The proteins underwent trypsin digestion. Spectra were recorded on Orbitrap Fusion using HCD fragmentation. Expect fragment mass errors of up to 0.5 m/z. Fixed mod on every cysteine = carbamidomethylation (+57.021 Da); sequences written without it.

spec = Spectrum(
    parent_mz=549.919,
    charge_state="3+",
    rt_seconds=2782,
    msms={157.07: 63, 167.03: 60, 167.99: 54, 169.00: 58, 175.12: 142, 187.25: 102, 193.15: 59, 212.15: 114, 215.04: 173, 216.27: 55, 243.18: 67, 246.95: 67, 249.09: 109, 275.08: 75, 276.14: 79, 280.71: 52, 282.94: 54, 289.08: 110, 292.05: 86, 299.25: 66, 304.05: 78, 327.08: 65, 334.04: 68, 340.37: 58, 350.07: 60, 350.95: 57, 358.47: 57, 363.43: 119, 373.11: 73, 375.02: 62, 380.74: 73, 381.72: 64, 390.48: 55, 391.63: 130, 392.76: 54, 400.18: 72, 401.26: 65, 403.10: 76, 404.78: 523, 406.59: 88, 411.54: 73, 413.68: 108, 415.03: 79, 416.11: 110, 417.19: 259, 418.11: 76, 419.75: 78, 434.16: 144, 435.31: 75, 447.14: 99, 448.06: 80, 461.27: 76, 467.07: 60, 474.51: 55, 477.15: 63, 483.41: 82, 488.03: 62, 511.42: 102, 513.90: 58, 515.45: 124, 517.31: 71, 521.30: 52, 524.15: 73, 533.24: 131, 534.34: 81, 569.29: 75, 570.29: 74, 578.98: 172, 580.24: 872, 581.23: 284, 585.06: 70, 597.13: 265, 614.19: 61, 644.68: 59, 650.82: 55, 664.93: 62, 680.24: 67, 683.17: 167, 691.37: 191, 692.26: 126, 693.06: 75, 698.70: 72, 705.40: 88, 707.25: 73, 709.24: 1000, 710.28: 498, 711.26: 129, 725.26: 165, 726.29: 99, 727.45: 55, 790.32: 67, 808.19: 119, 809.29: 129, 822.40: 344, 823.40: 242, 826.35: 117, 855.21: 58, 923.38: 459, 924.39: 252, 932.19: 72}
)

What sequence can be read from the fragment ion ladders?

Precursor m/z 549.919 at 3+ works out to 1646.735 Da neutral mass.

From a start of water plus a proton (19.018), the y ions read from the C-terminal end:
y1 175.12: +156.10 = R
y2 289.08: +113.96 = N
y3 417.19: +128.11 = K/Q
y4 580.24: +163.05 = Y
y5 709.24: +129.00 = E
y6 822.40: +113.16 = L/I
y7 923.38: +100.98 = T
MH+ - last y ion: 724.36 = a gap (residues unknown)

b ladder, read from the N-terminal end, beginning with a proton (1.007):
b2 249.09: +248.08 = a gap (could be F + T, or M(+15.99) + T, in either order)
b ion 434.16: +185.07 = a gap (could be A + N, or G + K/Q, in either order)
b ion 597.13: +162.97 = Y
b ion 725.26: +128.13 = K/Q
b ion 826.35: +101.09 = T

From these steps alone: (248.08 Da)(185.07 Da)Y(K/Q)TLEY(K/Q)NR. L stands for leucine or isoleucine, which have the same mass.

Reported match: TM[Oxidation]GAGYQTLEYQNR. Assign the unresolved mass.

248.08: TM[Oxidation], 248.083 by calculation
185.07: GAG, 185.080 by calculation
Peptide mass: 1646.736 Da (calculated).

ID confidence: 99%
Annotated peaks: 157.07 y1-H2O | 175.12 y1 | 249.09 b2 | 289.08 y2 | 363.43 b7++ | 400.18 y3-NH3 | 404.78 b8-H2O++ | 413.68 b8++ | 416.11 b5-H2O | 417.19 y3 | 418.11 y3 13C | 434.16 b5 | 580.24 y4 | 581.23 y4 13C | 597.13 b6 | 691.37 y12-H2O++ or y5-H2O | 709.24 y5 | 710.28 y5 13C | 725.26 b7 | 726.29 b7 13C | 809.29 b8-NH3 | 822.40 y6 | 826.35 b8 | 923.38 y7 | 924.39 y7 13C